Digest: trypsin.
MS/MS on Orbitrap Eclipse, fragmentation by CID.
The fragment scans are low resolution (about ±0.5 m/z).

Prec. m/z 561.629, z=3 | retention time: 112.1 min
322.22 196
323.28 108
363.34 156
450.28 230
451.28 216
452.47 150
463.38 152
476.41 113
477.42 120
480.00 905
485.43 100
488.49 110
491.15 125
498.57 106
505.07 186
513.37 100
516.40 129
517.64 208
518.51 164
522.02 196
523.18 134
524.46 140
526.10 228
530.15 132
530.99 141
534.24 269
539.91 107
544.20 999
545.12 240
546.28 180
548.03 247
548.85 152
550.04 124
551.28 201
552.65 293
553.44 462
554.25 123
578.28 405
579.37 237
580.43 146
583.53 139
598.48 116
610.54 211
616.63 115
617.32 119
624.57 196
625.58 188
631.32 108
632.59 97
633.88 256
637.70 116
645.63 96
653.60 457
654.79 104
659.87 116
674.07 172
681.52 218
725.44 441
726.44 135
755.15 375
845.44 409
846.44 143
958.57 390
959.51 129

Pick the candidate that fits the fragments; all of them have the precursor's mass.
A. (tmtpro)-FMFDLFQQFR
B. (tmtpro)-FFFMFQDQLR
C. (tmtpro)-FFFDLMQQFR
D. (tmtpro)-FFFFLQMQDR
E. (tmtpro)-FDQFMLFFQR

Option A: (tmtpro)-FMFDLFQQFR. Count the b and y ions that match: 12 for A, 3 for B, 5 for C, 3 for D and 3 for E.

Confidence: high, 99%
Ion assignments:
y2: 322.22
y5 2+: 363.34
y3: 450.28
y7 2+: 477.42
b5 2+: 480.00
b6 2+: 553.44
y4: 578.28
y9 2+: 616.63
b7 2+: 617.32
b8 2+: 681.52
y5: 725.44
y5 M+1: 726.44
b9 2+: 755.15
b4: 845.44
b4 M+1: 846.44
b5: 958.57
b5 M+1: 959.51